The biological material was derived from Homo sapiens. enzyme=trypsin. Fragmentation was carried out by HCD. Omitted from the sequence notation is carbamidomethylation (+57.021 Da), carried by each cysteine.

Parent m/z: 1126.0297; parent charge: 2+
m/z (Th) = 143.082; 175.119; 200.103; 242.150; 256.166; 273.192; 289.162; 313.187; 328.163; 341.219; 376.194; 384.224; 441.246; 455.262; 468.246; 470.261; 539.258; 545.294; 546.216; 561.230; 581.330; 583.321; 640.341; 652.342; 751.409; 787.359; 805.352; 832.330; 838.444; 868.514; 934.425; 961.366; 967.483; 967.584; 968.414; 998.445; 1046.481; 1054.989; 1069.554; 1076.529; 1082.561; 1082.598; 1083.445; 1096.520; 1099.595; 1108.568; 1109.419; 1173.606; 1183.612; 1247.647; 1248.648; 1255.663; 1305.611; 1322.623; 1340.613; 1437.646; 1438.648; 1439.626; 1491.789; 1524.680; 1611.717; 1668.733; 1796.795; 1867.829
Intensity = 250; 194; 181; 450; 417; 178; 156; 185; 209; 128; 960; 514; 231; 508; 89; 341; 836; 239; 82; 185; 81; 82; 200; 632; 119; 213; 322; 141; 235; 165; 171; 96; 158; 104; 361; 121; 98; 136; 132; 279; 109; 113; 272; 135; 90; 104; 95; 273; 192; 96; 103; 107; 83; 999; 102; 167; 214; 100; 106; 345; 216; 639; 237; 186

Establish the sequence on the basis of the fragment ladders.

At charge 2+, a precursor m/z of 1126.0297 gives a neutral mass of 2250.045 Da.

y ladder (C-terminus first), start = water + proton (19.018):
y1 175.119: +156.101 = R
y2 289.162: +114.043 = N
y3 376.194: +87.032 = S
y4 539.258: +163.064 = Y
y5 652.342: +113.084 = L/I
y6 751.409: +99.067 = V
y7 838.444: +87.035 = S
y8 967.483: +129.039 = E
y9 1096.520: +129.037 = E
y11 1322.623: +226.103 = tentatively E + P, order unknown
y12 1437.646: +115.023 = D
y13 1524.680: +87.034 = S
y14 1611.717: +87.037 = S
y15 1668.733: +57.016 = G
y16 1796.795: +128.062 = Q
y17 1867.829: +71.034 = A
From the final y ion to the whole peptide (MH+): 383.22 = an unresolved gap

b ladder, starting at 1.007 for a proton, read from the N-terminus:
b? 143.082: +142.075 = a gap consistent with A + A
b? 256.166: +113.084 = L/I
b? 384.224: +128.058 = Q
b? 455.262: +71.038 = A
b? 583.321: +128.059 = Q
b? 640.341: +57.020 = G

The steps fix [142.075 Da]LQAQGSSD[226.103 Da]EESVLYSNR, where a mass stands for residues that they leave open. Any L could be I.

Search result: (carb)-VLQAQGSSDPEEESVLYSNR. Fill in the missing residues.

The gap of 142.075 is (carb)-V, calculated 142.074.
The gap of 226.103 is PE, calculated 226.095.
The peptide's calculated mass is 2250.040 Da.

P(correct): 99%
Assigned peaks: 175.119 -> y1 +R; 289.162 -> y2 +N; 376.194 -> y3 +S; 539.258 -> y4 +Y; 652.342 -> y5 +L; 751.409 -> y6 +V; 838.444 -> y7 +S; 967.483 -> y8 +E; 1096.520 -> y9 +E; 1322.623 -> y11 +PE; 1437.646 -> y12 +D; 1524.680 -> y13 +S; 1611.717 -> y14 +S; 1668.733 -> y15 +G; 1796.795 -> y16 +Q; 1867.829 -> y17 +A; 934.425 -> y17²⁺; 998.445 -> y18²⁺ +Q; 1054.989 -> y19²⁺ +L; 143.082 -> b1 +(carb)-V; 256.166 -> b2 +L; 384.224 -> b3 +Q; 455.262 -> b4 +A; 583.321 -> b5 +Q; 640.341 -> b6 +G; 1046.481 -> y19-NH3²⁺; 200.103 -> QA internal; 242.150 -> LQ internal; 313.187 -> LQA internal; 328.163 -> QAQ internal; 441.246 -> LQAQ internal; 1438.648 -> y12 isotope